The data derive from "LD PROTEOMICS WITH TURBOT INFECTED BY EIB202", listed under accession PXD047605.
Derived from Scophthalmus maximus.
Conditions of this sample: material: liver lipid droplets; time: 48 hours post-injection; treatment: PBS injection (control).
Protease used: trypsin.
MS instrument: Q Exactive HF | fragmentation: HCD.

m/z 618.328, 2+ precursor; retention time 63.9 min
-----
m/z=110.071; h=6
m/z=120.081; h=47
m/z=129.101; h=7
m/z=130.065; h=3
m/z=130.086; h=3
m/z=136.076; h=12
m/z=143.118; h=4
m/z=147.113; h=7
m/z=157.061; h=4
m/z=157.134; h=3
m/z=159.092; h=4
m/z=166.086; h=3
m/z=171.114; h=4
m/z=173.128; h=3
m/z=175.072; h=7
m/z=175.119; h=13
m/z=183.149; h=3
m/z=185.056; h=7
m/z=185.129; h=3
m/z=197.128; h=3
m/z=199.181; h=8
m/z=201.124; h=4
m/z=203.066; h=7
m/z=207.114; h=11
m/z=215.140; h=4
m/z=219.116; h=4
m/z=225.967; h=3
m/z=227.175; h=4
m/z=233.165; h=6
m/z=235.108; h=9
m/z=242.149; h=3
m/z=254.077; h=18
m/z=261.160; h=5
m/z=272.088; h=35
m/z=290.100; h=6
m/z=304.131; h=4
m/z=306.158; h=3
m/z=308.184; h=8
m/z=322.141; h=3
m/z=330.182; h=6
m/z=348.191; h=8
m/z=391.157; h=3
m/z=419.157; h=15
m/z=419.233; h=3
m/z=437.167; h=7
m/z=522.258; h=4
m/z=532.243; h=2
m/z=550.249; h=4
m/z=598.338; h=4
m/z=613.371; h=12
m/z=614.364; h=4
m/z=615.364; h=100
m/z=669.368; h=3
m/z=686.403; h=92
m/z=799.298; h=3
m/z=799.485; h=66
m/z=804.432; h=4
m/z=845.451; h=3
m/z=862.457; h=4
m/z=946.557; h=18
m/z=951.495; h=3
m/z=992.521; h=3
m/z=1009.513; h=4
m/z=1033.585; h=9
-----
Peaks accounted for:
120.081 → immonium F
157.134 → internal-LA-CO
175.072 → a2
175.119 → y1
185.056 → b2-H2O
185.129 → internal-LA
197.128 → internal-PV
203.066 → b2
207.114 → internal-SF-CO
233.165 → internal-FL-CO
235.108 → internal-SF
261.160 → internal-FL
272.088 → b3-H2O
290.100 → b3
304.131 → internal-SSF-H2O
306.158 → y2
308.184 → y5^2+
322.141 → internal-SSF
330.182 → internal-SFL-H2O
348.191 → internal-SFL
419.157 → b4-H2O
437.167 → b4
522.258 → a5
532.243 → b5-H2O
550.249 → b5
598.338 → y5-NH3
615.364 → y5
669.368 → y6-NH3
686.403 → y6
799.485 → y7
946.557 → y8
1033.585 → y9
Best match: DSSFLAPVLMR - 0.99
Modified residues: none | Chemical formula: C55H90N14O16S | Monoisotopic mass: 1234.6380 Da | Explained intensity: 77% | Bonds covered: 7 of 10 | Observed mass: 1234.641 Da